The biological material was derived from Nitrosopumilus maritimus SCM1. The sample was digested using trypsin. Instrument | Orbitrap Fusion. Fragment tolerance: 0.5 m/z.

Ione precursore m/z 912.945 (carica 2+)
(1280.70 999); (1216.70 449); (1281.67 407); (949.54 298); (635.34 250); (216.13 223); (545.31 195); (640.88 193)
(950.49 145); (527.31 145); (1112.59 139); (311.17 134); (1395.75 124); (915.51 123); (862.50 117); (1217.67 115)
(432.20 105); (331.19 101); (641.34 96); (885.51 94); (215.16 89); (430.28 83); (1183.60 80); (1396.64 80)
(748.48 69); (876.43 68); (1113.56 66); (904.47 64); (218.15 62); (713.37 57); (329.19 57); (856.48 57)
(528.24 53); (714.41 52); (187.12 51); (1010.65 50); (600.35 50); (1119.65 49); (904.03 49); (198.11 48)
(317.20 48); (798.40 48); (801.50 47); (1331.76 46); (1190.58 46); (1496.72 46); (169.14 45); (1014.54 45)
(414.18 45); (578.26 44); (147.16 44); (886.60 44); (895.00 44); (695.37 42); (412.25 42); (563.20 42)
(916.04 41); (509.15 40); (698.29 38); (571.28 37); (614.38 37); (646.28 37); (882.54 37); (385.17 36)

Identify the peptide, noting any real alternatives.
  ITNTDPAYSNIGGM(+15.99)GVAK: 0.99

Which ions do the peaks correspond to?
y1 (147.16); a2 (187.12); b2 (215.16); y2 (218.15); b3-H2O (311.17); y3 (317.20); b3 (329.19); b4-H2O (412.25); b4 (430.28); y9(2+) (432.20); b5-H2O (527.31); b5 (545.31); y6 (578.26); a6 (614.38); y7 (635.34); y13(2+) (640.88); b7-H2O (695.37); y14(2+) (698.29); b7 (713.37); y8 (748.48); y17(2+) (856.48); y9 (862.50); b8 (876.43); precursor-H2O(2+) (904.03); y10 (949.54); y10 13C (950.49); y11 (1112.59); y11 13C (1113.56); y12 (1183.60); b11 (1190.58); y13 (1280.70); y13 13C (1281.67); y14 (1395.75); y14 13C (1396.64); y15 (1496.72)

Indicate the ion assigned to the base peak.
Ion y13 is the peak at m/z 1280.70: the last 13 residues (PAYSNIGGMGVAK), charge 1+.

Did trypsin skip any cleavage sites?
Missed sites: 0.